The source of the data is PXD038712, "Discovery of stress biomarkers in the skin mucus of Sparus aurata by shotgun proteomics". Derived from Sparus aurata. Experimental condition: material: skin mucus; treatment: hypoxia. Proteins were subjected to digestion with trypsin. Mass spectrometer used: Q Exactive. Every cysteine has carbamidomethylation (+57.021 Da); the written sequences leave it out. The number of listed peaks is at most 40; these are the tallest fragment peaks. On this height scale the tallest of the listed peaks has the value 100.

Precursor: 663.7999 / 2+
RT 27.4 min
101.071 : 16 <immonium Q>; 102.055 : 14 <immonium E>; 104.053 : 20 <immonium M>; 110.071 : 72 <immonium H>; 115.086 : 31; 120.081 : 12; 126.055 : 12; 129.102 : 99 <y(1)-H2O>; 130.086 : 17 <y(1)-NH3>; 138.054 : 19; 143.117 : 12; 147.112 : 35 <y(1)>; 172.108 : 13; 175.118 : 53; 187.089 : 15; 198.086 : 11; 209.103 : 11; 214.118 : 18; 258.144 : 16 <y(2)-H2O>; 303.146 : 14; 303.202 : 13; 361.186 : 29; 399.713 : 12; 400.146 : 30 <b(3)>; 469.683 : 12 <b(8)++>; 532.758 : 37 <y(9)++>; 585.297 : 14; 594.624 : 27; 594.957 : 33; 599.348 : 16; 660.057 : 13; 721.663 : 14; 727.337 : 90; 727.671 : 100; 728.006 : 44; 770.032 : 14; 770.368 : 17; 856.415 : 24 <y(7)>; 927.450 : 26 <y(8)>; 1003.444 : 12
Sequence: MMHASQDHLEK [99%]
Molecular formula: C54H87N17O18S2 | Monoisotopic mass: 1325.5856 Da | Precursor error: -0.3 ppm | Explained intensity: 38% | Backbone bonds with an ion: 5 of 10 | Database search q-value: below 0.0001 | Protein: Nucleoside diphosphate kinase (LOC115571334, A0A671VSM6) | Location: 63-73 | Protein's organism: Sparus aurata | Neutral mass: 1325.585 Da